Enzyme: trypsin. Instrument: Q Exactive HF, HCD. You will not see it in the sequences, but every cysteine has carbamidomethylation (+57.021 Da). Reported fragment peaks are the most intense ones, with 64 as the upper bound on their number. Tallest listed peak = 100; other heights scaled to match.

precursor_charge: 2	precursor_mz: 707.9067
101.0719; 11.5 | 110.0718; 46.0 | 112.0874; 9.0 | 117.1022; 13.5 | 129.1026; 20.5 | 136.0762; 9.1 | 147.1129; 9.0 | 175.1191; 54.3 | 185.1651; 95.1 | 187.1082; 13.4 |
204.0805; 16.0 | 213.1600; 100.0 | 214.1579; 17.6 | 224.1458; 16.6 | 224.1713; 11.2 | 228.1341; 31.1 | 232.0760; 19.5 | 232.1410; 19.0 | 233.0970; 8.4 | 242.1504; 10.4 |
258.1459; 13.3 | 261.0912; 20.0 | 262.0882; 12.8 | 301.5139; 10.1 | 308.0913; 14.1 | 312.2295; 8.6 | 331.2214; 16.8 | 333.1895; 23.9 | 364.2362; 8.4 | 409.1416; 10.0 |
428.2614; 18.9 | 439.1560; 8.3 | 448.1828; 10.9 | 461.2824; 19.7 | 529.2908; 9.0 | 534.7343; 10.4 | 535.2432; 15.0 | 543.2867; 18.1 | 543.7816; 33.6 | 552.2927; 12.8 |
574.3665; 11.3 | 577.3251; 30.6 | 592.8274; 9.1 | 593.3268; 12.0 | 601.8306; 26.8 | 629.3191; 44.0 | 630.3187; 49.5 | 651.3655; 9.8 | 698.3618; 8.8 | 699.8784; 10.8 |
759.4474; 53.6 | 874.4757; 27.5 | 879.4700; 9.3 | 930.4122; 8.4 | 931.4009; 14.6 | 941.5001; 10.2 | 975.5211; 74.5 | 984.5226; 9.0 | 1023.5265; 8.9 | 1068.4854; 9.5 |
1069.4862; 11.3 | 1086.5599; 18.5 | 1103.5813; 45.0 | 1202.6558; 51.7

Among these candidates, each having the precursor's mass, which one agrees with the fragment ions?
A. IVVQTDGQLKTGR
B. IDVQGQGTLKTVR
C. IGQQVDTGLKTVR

(A)
b and y ions matched in the spectrum: 15 for A, 2 for B and 2 for C.

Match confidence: 99%
Fragment assignments: 101.07: imm(Q), 112.09: imm(R-NH3), 175.12: y1, 185.17: a2, 213.16: b2, 228.13: int(VQ), 232.14: y2, 242.15: int(QL), 312.23: b3, 333.19: y3, 461.28: y4, 543.29: y10-H2O(2+), 543.78: y10-NH3(2+), 552.29: y10(2+), 574.37: y5, 592.83: y11-H2O(2+), 593.33: y11-H2O(2+) M+1, 601.83: y11(2+), 651.37: y12(2+), 759.45: y7, 874.48: y8, 975.52: y9, 1086.56: y10-NH3, 1103.58: y10, 1202.66: y11